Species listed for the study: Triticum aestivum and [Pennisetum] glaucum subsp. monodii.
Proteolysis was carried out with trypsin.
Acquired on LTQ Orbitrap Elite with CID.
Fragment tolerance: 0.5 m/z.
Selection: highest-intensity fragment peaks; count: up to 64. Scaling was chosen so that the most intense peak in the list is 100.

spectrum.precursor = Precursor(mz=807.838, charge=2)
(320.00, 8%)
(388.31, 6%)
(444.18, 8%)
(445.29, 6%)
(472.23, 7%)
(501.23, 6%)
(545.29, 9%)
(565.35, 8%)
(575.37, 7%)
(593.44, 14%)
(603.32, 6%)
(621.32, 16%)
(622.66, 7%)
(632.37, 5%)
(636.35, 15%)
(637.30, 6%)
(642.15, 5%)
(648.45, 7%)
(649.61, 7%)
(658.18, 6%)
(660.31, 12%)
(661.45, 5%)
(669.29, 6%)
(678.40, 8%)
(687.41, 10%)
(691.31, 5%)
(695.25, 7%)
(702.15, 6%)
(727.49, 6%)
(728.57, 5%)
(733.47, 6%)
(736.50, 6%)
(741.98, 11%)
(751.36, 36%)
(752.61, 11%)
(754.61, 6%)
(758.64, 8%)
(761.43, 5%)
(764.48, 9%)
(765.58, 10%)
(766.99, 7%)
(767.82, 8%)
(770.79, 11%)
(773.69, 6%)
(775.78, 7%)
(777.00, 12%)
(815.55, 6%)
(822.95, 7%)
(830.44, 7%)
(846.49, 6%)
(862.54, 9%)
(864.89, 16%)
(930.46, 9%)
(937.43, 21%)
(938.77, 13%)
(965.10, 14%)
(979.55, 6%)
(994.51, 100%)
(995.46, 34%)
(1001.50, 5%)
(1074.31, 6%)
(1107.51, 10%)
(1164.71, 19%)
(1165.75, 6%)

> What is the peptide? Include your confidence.
1) GFDMGIGWDANM[+15.9949]ER (confidence 0.99)

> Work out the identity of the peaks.
565.35: y4; 636.35: y5; 751.36: y6; 937.43: y7; 994.51: y8; 1107.51: y9; 648.45: y11²⁺; 621.32: b6; 678.40: b7; 979.55: b9; 545.29: y9-H2O²⁺; 603.32: b6-H2O; 660.31: b7-H2O; 846.49: b8-H2O; 593.44: a6; 1164.71: y10 or b11; 637.30: y5 13C; 661.45: b7-H2O 13C; 995.46: y8 13C